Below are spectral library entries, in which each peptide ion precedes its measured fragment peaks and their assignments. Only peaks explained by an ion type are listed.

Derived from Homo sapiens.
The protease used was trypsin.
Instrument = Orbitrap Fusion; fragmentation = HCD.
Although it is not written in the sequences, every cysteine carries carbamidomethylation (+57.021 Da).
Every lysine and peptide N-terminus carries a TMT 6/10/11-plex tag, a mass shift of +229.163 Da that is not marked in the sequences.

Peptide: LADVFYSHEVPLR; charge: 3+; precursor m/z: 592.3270
120.0804 | 84.18 "imm. F"
136.0753 | 74.12 "imm. Y"
158.0924 | 8.26 "y1-NH3"
175.1185 | 32.25 "y1"
197.1031 | 4.75 "internal-SH-CO"
211.1445 | 7.26 "internal-PL"
225.0977 | 13.72 "internal-SH"
230.1702 | 20.84 "cleaved tag"
239.1136 | 4.07 "internal-HE-CO"
267.1087 | 10.46 "internal-HE"
315.2577 | 4.68 "a1"
343.2533 | 9.10 "b1"
348.1648 | 4.19 "internal-HEV-H2O"
354.1401 | 14.32 "internal-SHE"
366.1768 | 5.99 "internal-HEV"
368.2282 | 21.84 "y3-NH3"
375.7145 | 19.57 "y6^2"
385.2542 | 24.39 "y3"
414.2909 | 8.63 "b2"
419.2307 | 3.66 "y7^2"
453.2079 | 7.78 "internal-SHEV"
484.3227 | 35.94 "y4"
529.3168 | 100.00 "b3"
595.3559 | 7.35 "y5-H2O"
600.3917 | 6.01 "a4"
613.3661 | 43.95 "y5"
628.3855 | 69.92 "b4"
750.4279 | 17.09 "y6"
775.4517 | 50.59 "b5"
837.4499 | 28.74 "y7"
938.5176 | 13.06 "b6"
1000.5141 | 12.83 "y8"
1007.5312 | 8.53 "b7-H2O"
1025.5481 | 13.72 "b7"
1147.5800 | 4.10 "y9"
Conf.: 0.99

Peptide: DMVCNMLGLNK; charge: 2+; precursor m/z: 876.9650
133.0426 | 12.26 "imm. C(cam)"
230.1696 | 100.00 "cleaved tag"
345.1958 | 21.71 "b1"
376.2754 | 41.57 "y1"
448.2406 | 8.46 "a2"
476.2376 | 18.26 "b2"
547.3091 | 4.94 "a3"
575.3046 | 12.93 "b3"
660.4250 | 14.86 "y4"
735.3228 | 6.54 "b4"
773.5040 | 5.68 "y5"
849.3640 | 13.01 "b5"
980.4232 | 10.74 "b6"
1150.5085 | 5.98 "b8"
1178.6129 | 6.00 "y8"
Conf.: 0.99

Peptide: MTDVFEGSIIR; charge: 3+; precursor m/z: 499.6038
120.0804 | 100.00 "imm. F"
158.0919 | 1.73 "y1-NH3"
173.1281 | 2.98 "internal-SI-CO"
175.1185 | 17.94 "y1"
201.1222 | 1.07 "internal-SI"
230.1710 | 4.20 "cleaved tag"
240.1339 | 3.23 "internal-GSI-H2O"
249.1235 | 5.26 "internal-FE-CO"
256.0931 | 1.67 "internal-EGS-H2O"
258.1446 | 2.37 "internal-GSI"
271.1756 | 7.49 "y2-NH3"
274.1030 | 2.28 "internal-EGS"
277.1180 | 4.35 "internal-FE"
288.2020 | 9.34 "y2"
333.2139 | 2.08 "a1"
361.2097 | 6.73 "b1"
401.2868 | 3.66 "y3"
444.2439 | 2.06 "b2-H2O"
462.2593 | 3.93 "b2"
488.3177 | 4.78 "y4"
527.3274 | 1.96 "y5-H2O"
528.3162 | 1.33 "y5-NH3"
545.3387 | 34.96 "y5"
559.2714 | 1.33 "b3-H2O"
577.2836 | 91.89 "b3"
648.3600 | 4.22 "a4"
656.3729 | 6.74 "y6-H2O"
674.3815 | 20.01 "y6"
676.3526 | 29.44 "b4"
795.4295 | 2.34 "a5"
821.4505 | 5.91 "y7"
823.4171 | 5.09 "b5"
Conf.: 0.99

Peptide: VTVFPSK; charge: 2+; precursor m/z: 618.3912
120.0806 | 5.96 "imm. F"
230.1698 | 100.00 "cleaved tag"
301.2441 | 20.12 "a1"
329.2380 | 22.61 "b1"
376.2752 | 15.69 "y1"
412.2752 | 4.39 "b2-H2O"
430.2872 | 25.85 "b2"
463.3104 | 7.44 "y2"
501.3595 | 8.54 "a3"
529.3566 | 24.90 "b3"
560.3602 | 51.01 "y3"
648.4258 | 8.65 "a4"
676.4252 | 18.23 "b4"
707.4257 | 22.50 "y4"
907.5453 | 14.95 "y6"
Conf.: 0.99

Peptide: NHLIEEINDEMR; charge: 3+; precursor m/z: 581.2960
158.0919 | 9.39 "y1-NH3"
175.1186 | 25.05 "y1"
230.1695 | 76.03 "cleaved tag"
241.1384 | 25.12 "b2^2"
259.0927 | 5.65 "internal-EE"
289.1323 | 7.00 "y2-NH3"
297.6810 | 15.42 "b3^2"
306.1584 | 15.65 "y2"
344.2123 | 32.45 "b1"
354.2221 | 4.39 "b4^2"
418.7434 | 5.74 "b5^2"
435.1999 | 16.44 "y3"
453.2771 | 23.30 "a2"
481.2701 | 100.00 "b2"
483.2664 | 4.62 "b6^2"
566.3575 | 4.58 "a3"
594.3531 | 25.29 "b3"
647.2405 | 7.68 "y5-NH3"
664.2668 | 13.01 "y5"
777.3489 | 12.61 "y6"
906.3967 | 11.20 "y7"
1035.4369 | 21.23 "y8"
1148.5250 | 8.46 "y9"
Conf.: 0.99